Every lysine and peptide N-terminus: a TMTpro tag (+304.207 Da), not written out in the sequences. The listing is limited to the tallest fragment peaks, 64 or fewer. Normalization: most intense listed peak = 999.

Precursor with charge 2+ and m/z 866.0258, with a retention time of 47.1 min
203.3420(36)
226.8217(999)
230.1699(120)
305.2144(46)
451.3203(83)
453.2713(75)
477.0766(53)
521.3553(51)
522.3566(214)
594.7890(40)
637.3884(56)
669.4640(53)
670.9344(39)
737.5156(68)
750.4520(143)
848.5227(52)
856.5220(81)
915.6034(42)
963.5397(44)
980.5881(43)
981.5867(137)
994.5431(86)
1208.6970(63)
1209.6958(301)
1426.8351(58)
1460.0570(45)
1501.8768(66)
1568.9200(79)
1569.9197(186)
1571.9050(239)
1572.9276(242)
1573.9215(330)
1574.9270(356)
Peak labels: 305.2144 (whole tag) | 451.3203 (y1) | 522.3566 (y2) | 637.3884 (y3) | 737.5156 (b1) | 981.5867 (b3) | 994.5431 (y6) | 1209.6958 (b5)
Interpretation: KEDLDAK
Conf.: good
PTMs: only the fixed ones | Calculated mass: 1730.0396 Da | Precursor mass error: -1.5 ppm | Cleavages seen: 5 of 6 | Protein: Trigger factor (tig, Q6MH01) | Organism: Bdellovibrio bacteriovorus | Observed mass: 1730.037 Da

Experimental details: Species sampled: Bdellovibrio bacteriovorus HD100. The sample: strain: HD100 and K-12 MG1655; material: cell pellet; genotype: wild type; medium: Ca/HEPES buffer. Protease for the digest: trypsin. Spectrometer: Orbitrap Fusion Lumos.